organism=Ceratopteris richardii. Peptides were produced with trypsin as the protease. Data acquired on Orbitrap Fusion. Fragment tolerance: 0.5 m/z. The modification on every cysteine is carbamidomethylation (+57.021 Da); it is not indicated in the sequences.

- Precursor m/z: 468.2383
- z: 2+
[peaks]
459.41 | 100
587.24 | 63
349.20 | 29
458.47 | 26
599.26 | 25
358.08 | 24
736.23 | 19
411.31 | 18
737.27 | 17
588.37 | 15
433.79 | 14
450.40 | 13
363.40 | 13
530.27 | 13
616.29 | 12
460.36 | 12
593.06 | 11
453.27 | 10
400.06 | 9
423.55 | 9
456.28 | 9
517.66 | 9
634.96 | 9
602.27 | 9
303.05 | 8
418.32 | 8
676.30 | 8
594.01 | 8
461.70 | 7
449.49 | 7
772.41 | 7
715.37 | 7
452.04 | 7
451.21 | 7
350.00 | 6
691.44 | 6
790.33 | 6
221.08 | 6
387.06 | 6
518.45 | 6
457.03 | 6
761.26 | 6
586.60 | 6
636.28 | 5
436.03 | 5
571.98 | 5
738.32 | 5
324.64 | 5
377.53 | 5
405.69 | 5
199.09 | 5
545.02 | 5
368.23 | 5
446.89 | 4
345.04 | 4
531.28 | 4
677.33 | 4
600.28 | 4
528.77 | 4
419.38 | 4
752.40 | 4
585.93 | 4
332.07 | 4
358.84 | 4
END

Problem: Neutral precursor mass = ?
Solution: Multiplying (m/z − 1.00728) by 2 gives a neutral mass of 934.462 Da.

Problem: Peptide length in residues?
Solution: A total of 9 residues.

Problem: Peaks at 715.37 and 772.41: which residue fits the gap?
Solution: Delta = 57.04; match: glycine (G) (residue mass 57.02).

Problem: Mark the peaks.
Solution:
- 303.05: y2
- 530.27: y5
- 587.24: y6
- 715.37: y7
- 358.08: y7++
- 772.41: y8
- 221.08: b2
- 349.20: b3
- 761.26: b8
- 456.28: y4-NH3
- 332.07: b3-NH3
- 616.29: b7-NH3
- 459.41: precursor-H2O++
- 531.28: y5 isotope
- 588.37: y6 isotope

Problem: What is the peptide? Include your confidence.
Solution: YGQGGGIQR [99%]

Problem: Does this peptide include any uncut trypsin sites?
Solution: It has none.